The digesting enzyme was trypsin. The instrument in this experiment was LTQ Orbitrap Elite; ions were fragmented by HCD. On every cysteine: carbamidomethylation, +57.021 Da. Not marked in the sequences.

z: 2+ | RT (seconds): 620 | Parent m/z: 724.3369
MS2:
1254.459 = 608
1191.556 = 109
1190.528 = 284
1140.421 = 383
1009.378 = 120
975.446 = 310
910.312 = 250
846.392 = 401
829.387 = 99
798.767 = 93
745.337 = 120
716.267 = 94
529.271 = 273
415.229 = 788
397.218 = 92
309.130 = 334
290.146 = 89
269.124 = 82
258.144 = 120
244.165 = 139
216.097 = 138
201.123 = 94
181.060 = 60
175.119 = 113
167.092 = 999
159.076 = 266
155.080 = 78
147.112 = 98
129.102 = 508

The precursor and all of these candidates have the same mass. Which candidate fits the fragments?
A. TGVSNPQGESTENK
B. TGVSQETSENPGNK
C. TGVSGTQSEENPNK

It's B: TGVSQETSENPGNK. Ion types: b and y; matched: 4 for A, 8 for B and 4 for C.

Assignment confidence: 99%
Ion assignments: {"147.112": "y1+", "415.229": "y4+", "529.271": "y5+", "846.392": "y8+", "975.446": "y9+", "1190.528": "y11+", "159.076": "b2+", "258.144": "b3+", "129.102": "y1-H2O+", "397.218": "y4-H2O+", "269.124": "int. NPG"}